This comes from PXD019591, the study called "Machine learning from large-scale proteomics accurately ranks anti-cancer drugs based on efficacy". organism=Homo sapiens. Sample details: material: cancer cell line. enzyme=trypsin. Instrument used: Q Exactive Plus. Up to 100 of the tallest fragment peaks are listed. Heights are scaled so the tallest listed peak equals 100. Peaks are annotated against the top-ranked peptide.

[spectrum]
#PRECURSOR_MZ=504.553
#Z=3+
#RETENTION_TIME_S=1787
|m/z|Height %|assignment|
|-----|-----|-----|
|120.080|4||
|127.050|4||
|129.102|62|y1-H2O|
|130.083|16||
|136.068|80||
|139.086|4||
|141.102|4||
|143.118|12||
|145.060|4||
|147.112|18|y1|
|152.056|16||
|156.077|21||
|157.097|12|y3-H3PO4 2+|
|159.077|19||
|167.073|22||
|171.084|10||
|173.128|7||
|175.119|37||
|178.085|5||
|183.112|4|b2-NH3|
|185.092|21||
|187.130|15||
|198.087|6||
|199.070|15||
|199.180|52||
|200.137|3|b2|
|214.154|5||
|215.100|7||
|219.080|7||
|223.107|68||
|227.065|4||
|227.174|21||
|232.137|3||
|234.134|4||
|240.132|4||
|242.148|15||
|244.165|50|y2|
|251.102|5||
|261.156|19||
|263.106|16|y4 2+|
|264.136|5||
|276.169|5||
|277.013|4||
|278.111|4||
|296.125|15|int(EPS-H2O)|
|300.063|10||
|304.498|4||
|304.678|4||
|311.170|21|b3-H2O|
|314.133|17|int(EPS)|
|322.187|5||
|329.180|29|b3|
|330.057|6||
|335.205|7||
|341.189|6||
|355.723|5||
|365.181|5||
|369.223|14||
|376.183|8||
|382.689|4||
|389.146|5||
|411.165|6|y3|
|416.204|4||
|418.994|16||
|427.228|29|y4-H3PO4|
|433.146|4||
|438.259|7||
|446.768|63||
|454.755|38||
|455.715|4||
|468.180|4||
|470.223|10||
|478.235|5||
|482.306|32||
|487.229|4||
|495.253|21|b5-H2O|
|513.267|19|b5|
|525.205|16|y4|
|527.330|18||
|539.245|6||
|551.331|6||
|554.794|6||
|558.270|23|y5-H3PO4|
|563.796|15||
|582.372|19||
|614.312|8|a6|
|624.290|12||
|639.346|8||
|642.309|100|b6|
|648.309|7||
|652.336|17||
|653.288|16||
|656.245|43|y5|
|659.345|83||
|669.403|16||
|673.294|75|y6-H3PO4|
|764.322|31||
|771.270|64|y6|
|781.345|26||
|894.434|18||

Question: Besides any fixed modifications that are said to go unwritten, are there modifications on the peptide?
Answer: Yes, this peptide has phosphorylation on S11.

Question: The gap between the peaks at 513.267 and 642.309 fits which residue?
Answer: Subtraction gives 129.042, which matches the residue mass of glutamate (E) (129.043).

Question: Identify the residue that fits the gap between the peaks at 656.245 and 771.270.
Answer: Spacing 115.025 -> aspartate (D), residue mass 115.027.

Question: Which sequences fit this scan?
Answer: KAEPSEVDMNS(+79.97)PK (near certain)

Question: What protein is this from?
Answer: Nucleolar RNA helicase 2 (DDX21, Q9NR30), residues 61 to 73.

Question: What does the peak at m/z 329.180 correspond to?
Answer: The ion b3 accounts for m/z 329.180: the first 3 residues (KAE), charge 1+.

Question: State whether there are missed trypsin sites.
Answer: 1, on the C-terminal side of K1.